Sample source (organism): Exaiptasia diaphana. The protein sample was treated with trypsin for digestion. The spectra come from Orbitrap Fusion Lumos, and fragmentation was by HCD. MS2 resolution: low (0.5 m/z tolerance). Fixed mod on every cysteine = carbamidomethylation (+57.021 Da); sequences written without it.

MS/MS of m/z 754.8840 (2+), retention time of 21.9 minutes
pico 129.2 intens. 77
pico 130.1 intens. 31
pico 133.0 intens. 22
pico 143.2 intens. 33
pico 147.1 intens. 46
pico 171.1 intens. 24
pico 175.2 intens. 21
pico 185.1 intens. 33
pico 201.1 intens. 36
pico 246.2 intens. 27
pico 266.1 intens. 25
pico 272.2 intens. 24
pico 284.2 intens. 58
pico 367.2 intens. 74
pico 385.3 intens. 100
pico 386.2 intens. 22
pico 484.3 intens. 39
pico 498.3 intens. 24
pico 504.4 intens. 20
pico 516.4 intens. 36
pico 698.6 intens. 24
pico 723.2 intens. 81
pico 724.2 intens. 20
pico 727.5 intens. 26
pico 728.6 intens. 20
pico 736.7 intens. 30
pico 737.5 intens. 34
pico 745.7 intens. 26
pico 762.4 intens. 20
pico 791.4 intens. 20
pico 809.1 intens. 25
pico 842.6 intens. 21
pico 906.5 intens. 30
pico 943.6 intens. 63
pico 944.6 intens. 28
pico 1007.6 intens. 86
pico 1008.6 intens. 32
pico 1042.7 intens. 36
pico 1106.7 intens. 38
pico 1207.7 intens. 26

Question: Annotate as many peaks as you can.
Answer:
385.3: b4-H2O
1007.6: y9
129.2: y1-H2O
284.2: b3-H2O
147.1: y1
484.3: b5-H2O
1106.7: y10
516.4: y5
201.1: b2
1008.6: y9 isotope
906.5: y8
246.2: y2
1207.7: y11
745.7: prec-H2O²⁺
498.3: y5-H2O
698.6: y13²⁺
386.2: b4-H2O isotope
791.4: y7
504.4: y9²⁺

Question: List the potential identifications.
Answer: [+42.0106]-ASTTVTDM[+15.9949]KGNVVK (very high)

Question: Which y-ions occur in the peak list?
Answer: y1, y2, y5, y7, y8, y9, y10, y11 and y13.

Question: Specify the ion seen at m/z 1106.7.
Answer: The m/z 1106.7 peak is y10, meaning the last 10 residues (VTDMKGNVVK), charge 1+.

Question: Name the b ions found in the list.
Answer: b2.